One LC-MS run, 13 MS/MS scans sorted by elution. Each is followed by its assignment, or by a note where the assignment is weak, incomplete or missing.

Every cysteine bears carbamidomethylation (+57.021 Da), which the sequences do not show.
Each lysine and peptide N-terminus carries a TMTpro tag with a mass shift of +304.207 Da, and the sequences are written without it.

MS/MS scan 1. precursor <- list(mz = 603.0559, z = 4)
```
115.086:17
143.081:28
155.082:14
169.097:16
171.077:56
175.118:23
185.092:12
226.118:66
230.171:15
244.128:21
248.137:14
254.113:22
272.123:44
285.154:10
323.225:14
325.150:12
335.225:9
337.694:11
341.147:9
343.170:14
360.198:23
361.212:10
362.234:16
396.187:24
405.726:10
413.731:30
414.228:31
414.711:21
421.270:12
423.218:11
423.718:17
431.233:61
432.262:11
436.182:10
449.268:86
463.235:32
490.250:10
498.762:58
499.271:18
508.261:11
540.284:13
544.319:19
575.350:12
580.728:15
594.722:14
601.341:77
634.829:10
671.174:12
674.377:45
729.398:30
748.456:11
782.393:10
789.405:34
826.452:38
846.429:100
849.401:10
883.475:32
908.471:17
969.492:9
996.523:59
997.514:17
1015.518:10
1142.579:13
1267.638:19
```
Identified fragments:
y1: 175.118
y3: 360.198
y4: 431.233
y5: 544.319
y6: 601.341
y7: 729.398
y8: 826.452
y8++: 413.731
y9: 883.475
y10: 996.523
y10++: 498.762
y13: 1267.638
y17++: 782.393
b1: 362.234
b2: 449.268
b5: 674.377
b6: 789.405
b7: 846.429
b11: 1142.579
y3-NH3: 343.170
y10-NH3++: 490.250
y11-H2O++: 540.284
a2: 421.270
int P[+15.9949]G-CO: 143.081
int PG: 155.082
int PA: 169.097
int P[+15.9949]G: 171.077
int SP: 185.092
int PQ: 226.118
int P[+15.9949]GT-H2O: 254.113
int P[+15.9949]GT: 272.123
int PGAD: 341.147
int P[+15.9949]GPQ: 396.187
Best match: GSPGADGPAGAP[+15.9949]GTP[+15.9949]GPQGIAGQR, 70%

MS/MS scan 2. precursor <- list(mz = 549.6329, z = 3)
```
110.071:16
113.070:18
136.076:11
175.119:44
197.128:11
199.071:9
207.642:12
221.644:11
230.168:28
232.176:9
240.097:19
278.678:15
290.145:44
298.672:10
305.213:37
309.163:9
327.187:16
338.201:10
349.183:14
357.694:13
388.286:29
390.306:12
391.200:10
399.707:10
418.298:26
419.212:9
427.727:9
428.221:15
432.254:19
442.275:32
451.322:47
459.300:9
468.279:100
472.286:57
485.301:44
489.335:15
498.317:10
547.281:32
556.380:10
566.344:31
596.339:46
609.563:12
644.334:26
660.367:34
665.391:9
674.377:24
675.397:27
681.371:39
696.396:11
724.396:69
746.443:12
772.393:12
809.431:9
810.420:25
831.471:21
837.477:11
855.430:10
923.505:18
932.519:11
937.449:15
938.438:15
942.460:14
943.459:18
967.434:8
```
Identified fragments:
y1: 451.322
y2: 566.344
y3: 681.371
y4: 810.420
y5: 923.505
b1: 468.279
b2: 596.339
b3: 724.396
b4: 837.477
a3: 696.396
immonium Y: 136.076
tag ion: 305.213
Best match: YQQLEDDK, 99%
Mods: only the fixed ones
Formula: C60[13C]14H117N13[15N]4O24
Protein match: Band 4.1-like protein 3 (EPB41L3, Q9Y2J2)

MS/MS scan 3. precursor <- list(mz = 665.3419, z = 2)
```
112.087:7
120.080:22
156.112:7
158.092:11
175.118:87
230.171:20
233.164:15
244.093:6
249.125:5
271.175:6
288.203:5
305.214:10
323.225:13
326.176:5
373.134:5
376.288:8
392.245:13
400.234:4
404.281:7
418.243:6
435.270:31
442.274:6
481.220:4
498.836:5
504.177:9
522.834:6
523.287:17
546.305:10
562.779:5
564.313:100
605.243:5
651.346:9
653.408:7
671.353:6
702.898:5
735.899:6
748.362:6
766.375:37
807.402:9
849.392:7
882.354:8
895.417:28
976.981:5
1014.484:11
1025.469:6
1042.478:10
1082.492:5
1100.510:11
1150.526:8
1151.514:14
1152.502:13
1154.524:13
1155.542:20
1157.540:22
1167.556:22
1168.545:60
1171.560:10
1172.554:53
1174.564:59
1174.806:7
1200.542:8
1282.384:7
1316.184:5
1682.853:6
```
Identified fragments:
y1: 175.118
y2: 288.203
y3: 435.270
y4: 564.313
y6: 807.402
b1: 392.245
b2: 523.287
b3: 651.346
b4: 766.375
b5: 895.417
b6: 1042.478
y1-NH3: 158.092
y2-NH3: 271.175
y3-NH3: 418.243
y4-H2O: 546.305
b4-H2O: 748.362
b6-NH3: 1025.469
a6: 1014.484
int QD: 244.093
int QDE: 373.134
int MQDE: 504.177
immonium R-NH3: 112.087
immonium F: 120.080
tag ion: 305.214
Best match: SMQDEFIR, 99%
Mods: only the fixed ones
Formula: C51[13C]7H93N13[15N]2O18S
Protein match: Exocyst complex component 1 (EXOC1, Q9NV70)

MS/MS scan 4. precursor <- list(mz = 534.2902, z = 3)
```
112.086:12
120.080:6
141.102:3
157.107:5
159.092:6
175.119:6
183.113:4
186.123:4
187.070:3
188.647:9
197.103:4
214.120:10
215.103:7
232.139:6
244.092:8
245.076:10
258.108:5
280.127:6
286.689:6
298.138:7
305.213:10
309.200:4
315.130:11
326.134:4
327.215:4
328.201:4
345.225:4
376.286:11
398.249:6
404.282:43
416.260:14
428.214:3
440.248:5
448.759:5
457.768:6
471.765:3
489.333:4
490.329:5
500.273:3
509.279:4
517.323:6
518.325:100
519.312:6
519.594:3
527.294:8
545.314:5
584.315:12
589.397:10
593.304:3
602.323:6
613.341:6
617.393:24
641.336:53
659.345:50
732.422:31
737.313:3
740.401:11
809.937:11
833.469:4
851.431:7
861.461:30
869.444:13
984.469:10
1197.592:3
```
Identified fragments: -
Best match: not identified

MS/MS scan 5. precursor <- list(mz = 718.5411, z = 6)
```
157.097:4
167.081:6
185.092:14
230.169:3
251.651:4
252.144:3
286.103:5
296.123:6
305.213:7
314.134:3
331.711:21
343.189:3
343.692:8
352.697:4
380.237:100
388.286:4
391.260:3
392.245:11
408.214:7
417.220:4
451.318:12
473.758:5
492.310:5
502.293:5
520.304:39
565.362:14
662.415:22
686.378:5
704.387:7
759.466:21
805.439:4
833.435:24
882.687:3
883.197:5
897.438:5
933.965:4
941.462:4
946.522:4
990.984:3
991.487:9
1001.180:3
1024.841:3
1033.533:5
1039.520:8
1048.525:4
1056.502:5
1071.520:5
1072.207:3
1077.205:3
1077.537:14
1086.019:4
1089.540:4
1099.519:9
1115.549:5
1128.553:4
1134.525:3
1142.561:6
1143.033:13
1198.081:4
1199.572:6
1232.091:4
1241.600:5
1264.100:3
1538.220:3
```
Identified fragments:
y1: 451.318
y16++: 1099.519
b2: 565.362
b3: 662.415
b4: 759.466
tag ion: 305.213
Best match: LFPPSADYPDLRKHN[+0.9840]NCMAECLTPAIYAK, 15% or LFPPSADYPDLRKHNN[+0.9840]CMAECLTPAIYAK, 10% or SSLQYHHTLHTGEKPYTCNECGKVFSRR at M+1, 10%

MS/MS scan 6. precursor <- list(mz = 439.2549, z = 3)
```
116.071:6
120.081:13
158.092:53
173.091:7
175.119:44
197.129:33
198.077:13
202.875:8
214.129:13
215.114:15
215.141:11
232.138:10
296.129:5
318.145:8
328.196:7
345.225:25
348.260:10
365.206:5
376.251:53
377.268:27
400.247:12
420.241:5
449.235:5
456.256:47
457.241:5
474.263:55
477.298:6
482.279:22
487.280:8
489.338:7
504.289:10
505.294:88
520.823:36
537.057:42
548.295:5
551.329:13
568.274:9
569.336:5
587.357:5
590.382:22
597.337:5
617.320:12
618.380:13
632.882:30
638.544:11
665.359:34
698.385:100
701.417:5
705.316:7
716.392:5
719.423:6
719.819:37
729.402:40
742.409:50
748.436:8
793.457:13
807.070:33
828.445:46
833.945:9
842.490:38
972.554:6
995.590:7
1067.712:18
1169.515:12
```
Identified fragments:
y1: 175.119
y2: 232.138
y3: 345.225
y4: 474.263
y5: 587.357
y6: 698.385
b1: 376.251
b2: 505.294
b3: 618.380
b4: 729.402
b5: 842.490
y1-NH3: 158.092
y2-H2O: 214.129
y2-NH3: 215.114
y3-NH3: 328.196
y4-H2O: 456.256
y4-NH3: 457.241
y5-H2O: 569.336
y7-H2O: 793.457
b2-H2O: 487.280
a1: 348.260
a2: 477.298
a3: 590.382
a4: 701.417
Best match: AELE[-18.0106]LELGR, 90%
Mods: dehydration on E4
Formula: C52[13C]7H99N13[15N]2O18
Protein match: Plectin (PLEC, Q15149)

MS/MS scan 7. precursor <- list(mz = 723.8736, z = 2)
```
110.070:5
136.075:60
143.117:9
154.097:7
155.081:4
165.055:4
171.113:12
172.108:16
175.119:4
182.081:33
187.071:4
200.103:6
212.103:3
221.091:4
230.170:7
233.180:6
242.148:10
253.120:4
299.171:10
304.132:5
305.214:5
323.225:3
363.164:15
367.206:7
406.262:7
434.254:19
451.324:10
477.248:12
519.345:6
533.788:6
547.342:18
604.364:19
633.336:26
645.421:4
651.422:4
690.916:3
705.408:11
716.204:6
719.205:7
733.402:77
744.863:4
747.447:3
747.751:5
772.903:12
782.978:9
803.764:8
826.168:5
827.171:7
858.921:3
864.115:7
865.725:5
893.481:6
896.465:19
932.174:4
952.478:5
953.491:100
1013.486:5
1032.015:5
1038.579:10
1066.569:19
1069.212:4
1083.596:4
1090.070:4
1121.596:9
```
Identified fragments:
y1: 182.081
y2: 253.120
y9: 1013.486
b1: 434.254
b2: 547.342
b3: 604.364
b4: 733.402
b5: 896.465
b6: 953.491
b7: 1066.569
y3-H2O: 363.164
a1: 406.262
a2: 519.345
a4: 705.408
a7: 1038.579
int LG-CO: 143.117
int LG: 171.113
int QA-CO: 172.108
int GE: 187.071
int QA: 200.103
int YG: 221.091
int LQ: 242.148
int GLQ: 299.171
immonium Y: 136.075
tag ion: 305.214
Best match: ELGEYGLQAY, 99%
Mods: only the fixed ones
Formula: C60[13C]7H100N12[15N]2O21
Protein match: Aldehyde dehydrogenase, mitochondrial (ALDH2, P05091)

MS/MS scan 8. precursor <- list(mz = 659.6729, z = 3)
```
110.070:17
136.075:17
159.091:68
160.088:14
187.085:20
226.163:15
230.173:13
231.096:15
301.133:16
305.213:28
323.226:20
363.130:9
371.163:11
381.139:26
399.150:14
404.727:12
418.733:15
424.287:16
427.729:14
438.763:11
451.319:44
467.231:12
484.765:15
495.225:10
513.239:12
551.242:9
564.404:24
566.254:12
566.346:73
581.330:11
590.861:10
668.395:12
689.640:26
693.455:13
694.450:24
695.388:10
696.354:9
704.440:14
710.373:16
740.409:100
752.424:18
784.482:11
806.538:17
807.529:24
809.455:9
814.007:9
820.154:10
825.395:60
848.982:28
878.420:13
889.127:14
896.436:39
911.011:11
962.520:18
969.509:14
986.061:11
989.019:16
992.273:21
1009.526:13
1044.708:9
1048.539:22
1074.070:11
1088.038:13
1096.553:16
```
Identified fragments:
y1: 451.319
y1++: 226.163
y2: 566.346
y3: 695.388
b2: 581.330
b3: 710.373
b4: 825.395
b5: 896.436
b6: 1009.526
b7: 1096.553
b5-H2O: 878.420
a1: 424.287
immonium W: 159.091
tag ion: 305.213
Best match: FEEDALSWEDK, 99%
Mods: only the fixed ones
Formula: C77[13C]14H135N15[15N]4O29
Protein match: Cytoplasmic dynein 1 heavy chain 1 (DYNC1H1, Q14204)

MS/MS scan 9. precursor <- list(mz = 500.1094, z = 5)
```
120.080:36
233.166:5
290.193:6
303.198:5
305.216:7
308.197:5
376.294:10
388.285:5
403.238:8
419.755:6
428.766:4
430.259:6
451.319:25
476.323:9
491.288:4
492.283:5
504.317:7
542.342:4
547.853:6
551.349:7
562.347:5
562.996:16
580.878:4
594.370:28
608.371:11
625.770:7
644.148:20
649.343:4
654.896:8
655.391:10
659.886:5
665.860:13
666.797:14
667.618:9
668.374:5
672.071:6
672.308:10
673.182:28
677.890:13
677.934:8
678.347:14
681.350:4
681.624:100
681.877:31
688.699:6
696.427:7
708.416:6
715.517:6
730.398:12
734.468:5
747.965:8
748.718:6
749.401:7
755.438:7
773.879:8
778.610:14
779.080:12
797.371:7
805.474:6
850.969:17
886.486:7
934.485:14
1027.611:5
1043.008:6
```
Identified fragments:
y1: 451.319
y2++: 290.193
y3: 708.416
y4: 805.474
y4++: 403.238
y9++: 654.896
b2: 551.349
b3: 608.371
b4: 755.438
b5++: 594.370
b8++: 747.965
y2-NH3: 562.347
int PPI: 308.197
int PPIPV: 504.317
immonium F: 120.080
tag ion: 305.216
Best match: VFGFKPPIPVPEQK at M+1, 99%
Mods: only the fixed ones
Formula: C102[13C]21H194N20[15N]6O27
Protein match: Glucose 1,6-bisphosphate synthase (PGM2L1, Q6PCE3)

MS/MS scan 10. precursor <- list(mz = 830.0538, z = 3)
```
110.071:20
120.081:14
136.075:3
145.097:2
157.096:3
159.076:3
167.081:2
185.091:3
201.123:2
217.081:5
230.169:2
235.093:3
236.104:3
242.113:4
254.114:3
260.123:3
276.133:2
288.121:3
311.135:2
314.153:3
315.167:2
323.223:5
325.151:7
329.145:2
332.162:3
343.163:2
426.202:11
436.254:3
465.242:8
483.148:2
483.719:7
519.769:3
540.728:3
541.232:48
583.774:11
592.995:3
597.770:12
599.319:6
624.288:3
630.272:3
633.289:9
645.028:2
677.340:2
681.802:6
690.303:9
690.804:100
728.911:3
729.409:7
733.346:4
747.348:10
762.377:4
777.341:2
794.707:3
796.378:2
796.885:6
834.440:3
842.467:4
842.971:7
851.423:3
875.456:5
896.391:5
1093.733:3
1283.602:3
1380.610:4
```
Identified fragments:
y2: 235.093
y9: 896.391
b1: 436.254
b2: 599.319
b4++: 426.202
b5++: 483.719
b6++: 541.232
b7++: 597.770
b8++: 633.289
b9: 1380.610
b9++: 690.804
b10++: 747.348
b11++: 796.885
y2-H2O: 217.081
y3-H2O: 288.121
b8-H2O++: 624.288
b9-H2O++: 681.802
int PS-CO: 157.096
int SA: 159.076
int PS-H2O: 167.081
int PS: 185.091
int SAT-H2O: 242.113
int SAT: 260.123
int FPS: 332.162
int PSSA: 343.163
int HDDD: 483.148
immonium H: 110.071
immonium F: 120.081
immonium Y: 136.075
Best match: MYHDDDLADLVFPSSATADT, 99%
Mods: only the fixed ones
Formula: C102[13C]7H163N23[15N]2O39S
Protein match: Microtubule-associated protein 4 (MAP4, P27816)

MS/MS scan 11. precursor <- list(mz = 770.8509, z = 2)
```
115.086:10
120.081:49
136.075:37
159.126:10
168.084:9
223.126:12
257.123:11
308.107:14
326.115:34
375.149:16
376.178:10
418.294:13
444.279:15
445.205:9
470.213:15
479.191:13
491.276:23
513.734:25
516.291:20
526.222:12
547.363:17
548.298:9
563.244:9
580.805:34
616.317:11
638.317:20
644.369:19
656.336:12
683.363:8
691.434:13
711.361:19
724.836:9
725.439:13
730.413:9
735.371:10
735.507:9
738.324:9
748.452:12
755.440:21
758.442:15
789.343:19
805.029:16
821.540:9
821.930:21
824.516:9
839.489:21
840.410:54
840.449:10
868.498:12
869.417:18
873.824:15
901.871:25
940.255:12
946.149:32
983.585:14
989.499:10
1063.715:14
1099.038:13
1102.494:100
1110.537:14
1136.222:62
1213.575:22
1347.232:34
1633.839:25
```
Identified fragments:
y2: 326.115
b2: 491.276
b3: 548.298
b4: 711.361
b5: 840.410
b7: 1102.494
y2-H2O: 308.107
a4: 683.363
immonium F: 120.081
immonium Y: 136.075
Best match: DAGYEFDICF, 99%
Mods: only the fixed ones
Formula: C64[13C]7H98N12[15N]2O22S
Protein match: Phosphoglycerate mutase 1 (PGAM1, P18669)

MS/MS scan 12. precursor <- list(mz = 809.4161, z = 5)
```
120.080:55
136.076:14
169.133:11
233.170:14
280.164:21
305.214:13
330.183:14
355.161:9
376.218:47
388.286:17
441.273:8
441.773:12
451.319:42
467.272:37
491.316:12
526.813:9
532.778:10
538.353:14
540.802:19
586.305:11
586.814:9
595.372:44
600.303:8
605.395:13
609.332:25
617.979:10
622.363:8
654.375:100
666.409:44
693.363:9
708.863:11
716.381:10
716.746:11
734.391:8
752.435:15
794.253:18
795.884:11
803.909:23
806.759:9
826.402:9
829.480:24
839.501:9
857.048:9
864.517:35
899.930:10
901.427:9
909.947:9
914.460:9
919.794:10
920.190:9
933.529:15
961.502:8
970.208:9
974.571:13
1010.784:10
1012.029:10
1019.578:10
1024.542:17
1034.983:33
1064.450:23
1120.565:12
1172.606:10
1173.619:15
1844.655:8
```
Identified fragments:
y1: 451.319
y2: 538.353
y3: 595.372
y4: 666.409
y5: 829.480
y11++: 795.884
y12++: 1012.029
y14++: 1120.565
y19+++: 919.794
b2: 491.316
b3: 654.375
b5: 864.517
b6: 1024.542
int PEQ: 355.161
immonium F: 120.080
immonium Y: 136.076
tag ion: 305.214
Best match: VSYPLCFIFSSPVGCKPEQQ[+0.9840]M[+15.9949]MYAGSK at M+2, 35% or VSYPLCFIFSSPVGCKPEQ[+0.9840]QM[+15.9949]MYAGSK at M+2, 35% or VSYPLCFIFSSPVGCKPEQQM[+15.9949]MYAGSK at M+3, 5% or VSYPLCFIFSSPVGCKPEQQMM[+15.9949]YAGSK at M+3, 5%

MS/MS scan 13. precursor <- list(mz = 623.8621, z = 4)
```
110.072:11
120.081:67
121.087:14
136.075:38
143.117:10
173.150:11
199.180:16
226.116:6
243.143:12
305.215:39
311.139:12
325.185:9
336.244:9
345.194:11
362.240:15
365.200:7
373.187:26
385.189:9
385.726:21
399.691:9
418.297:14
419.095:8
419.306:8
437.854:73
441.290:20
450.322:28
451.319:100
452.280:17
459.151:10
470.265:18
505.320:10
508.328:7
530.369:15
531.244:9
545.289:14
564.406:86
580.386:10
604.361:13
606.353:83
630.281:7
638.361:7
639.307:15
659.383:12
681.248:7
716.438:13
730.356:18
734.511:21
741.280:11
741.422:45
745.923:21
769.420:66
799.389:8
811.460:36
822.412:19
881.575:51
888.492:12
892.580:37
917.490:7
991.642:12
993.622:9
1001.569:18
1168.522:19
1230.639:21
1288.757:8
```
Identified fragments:
y1: 451.319
y2: 564.406
y4: 734.511
y5: 881.575
y5++: 441.290
y6++: 505.320
b1: 362.240
b3: 606.353
b4: 769.420
y9-NH3++: 638.361
a4: 741.422
int PQ: 226.116
int FY: 311.139
int PQF: 373.187
immonium F: 120.081
immonium Y: 136.075
tag ion: 305.215
Best match: GPFYFILGADPQFGLIK at M+1, 99%
Mods: only the fixed ones
Formula: C110[13C]14H185N21[15N]4O28
Protein match: Serine/threonine-protein phosphatase CPPED1 (CPPED1, Q9BRF8)

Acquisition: Organism(s): Homo sapiens. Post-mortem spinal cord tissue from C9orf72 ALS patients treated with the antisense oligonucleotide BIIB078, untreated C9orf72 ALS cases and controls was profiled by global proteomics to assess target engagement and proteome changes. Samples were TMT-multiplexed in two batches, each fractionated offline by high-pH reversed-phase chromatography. Protease for the digest: trypsin. Setup: Orbitrap Astral, HCD.